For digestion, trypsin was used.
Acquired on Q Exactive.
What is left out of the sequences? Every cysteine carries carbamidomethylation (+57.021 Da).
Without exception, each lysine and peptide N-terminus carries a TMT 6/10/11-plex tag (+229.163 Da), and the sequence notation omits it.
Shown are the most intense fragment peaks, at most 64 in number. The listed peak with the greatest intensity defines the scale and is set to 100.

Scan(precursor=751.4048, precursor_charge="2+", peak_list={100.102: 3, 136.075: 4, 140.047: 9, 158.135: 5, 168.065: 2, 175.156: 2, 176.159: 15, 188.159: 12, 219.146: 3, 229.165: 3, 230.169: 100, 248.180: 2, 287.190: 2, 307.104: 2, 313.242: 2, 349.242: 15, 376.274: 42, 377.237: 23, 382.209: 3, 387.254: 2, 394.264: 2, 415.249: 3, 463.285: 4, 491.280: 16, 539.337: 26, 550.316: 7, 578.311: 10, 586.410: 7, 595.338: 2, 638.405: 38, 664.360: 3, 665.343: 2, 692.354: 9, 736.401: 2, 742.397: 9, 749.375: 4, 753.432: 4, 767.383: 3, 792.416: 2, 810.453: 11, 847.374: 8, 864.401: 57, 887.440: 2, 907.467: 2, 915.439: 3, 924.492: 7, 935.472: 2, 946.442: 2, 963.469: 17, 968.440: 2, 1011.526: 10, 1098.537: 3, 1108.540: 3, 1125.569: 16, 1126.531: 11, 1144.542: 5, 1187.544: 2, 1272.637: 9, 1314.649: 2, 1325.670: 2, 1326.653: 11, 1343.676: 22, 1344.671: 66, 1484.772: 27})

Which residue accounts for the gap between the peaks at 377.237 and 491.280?
The spacing comes out at 114.043. That corresponds to asparagine (N), residue mass 114.043.

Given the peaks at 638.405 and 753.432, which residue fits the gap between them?
The difference is 115.027, which corresponds to aspartate (D), residue mass 115.027.

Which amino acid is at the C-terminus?
The residue is lysine (K).

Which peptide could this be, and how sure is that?
- FNSNGDVYK: 99%

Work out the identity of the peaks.
| m/z | ion |
|---|---|
| 230.169 | tag ion |
| 864.401 | b6 |
| 376.274 | y1 |
| 638.405 | y3 |
| 539.337 | y2 |
| 377.237 | b1 |
| 963.469 | b7 |
| 491.280 | b2 |
| 1125.569 | y8 |
| 349.242 | a1 |
| 810.453 | y5 |
| 1126.531 | b8 |
| 578.311 | b3 |
| 1011.526 | y7 |
| 742.397 | prec-H2O++ |
| 692.354 | b4 |
| 847.374 | b6-NH3 |
| 550.316 | a3 |
| 924.492 | y6 |
| 463.285 | a2 |
| 753.432 | y4 |
| 749.375 | b5 |
| 136.075 | Imm-Y |
| 664.360 | a4 |
| 1098.537 | a8 |
| 935.472 | a7 |
| 907.467 | y6-NH3 |
| 736.401 | y4-NH3 |
| 946.442 | b7-NH3 |

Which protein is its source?
Dihydrolipoamide acetyltransferase component of pyruvate dehydrogenase complex (NEMVEDRAFT_v1g90374, A7RQN7), residues 363 to 371.

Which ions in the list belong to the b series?
b1, b2, b3, b4, b5, b6, b7 and b8.

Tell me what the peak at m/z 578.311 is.
That peak, m/z 578.311, is b3: the first 3 residues (FNS), charge 1+.

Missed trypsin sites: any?
Zero missed sites.